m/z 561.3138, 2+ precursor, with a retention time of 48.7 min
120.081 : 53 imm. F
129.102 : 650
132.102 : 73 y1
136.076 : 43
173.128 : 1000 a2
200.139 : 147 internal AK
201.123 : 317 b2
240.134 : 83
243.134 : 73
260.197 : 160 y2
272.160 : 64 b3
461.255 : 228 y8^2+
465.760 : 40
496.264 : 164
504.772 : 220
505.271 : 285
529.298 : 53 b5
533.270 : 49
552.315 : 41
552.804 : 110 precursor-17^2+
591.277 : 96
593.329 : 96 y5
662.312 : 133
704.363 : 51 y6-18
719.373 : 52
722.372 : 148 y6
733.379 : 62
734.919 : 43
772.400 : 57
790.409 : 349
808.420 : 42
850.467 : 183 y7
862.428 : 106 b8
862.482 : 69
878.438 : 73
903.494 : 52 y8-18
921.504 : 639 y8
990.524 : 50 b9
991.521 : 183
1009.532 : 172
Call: SIAKEGFEKI (confidence 0.99)
PTMs: none | Formula: C51H84N12O16 | Theoretical neutral mass: 1120.6128 Da | Precursor mass error: +0.2 ppm | Intensity explained: 54% | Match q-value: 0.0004 | Order not fixed by the main ion series: S1-I2, G6-E8

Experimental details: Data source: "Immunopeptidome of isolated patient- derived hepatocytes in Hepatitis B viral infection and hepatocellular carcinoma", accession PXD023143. The sample was taken from Homo sapiens. The study maps HLA class I peptides presented by primary hepatocytes isolated from liver tissue of patients with HBV infection and/or hepatocellular carcinoma, to find HBV-derived and tumour-associated antigen peptides for immunotherapy. Hepatocytes from tumour-free and tumour tissues were isolated without perfusion, HLA-I complexes were immunoprecipitated, and the eluted peptides were identified by LC-MS/MS. Recorded for this sample: extract: HLA-I bound peptides (immunoprecipitation). Protease treatment was omitted before the peptides were measured. Fragmentation: HCD; instrument: Orbitrap Fusion Lumos.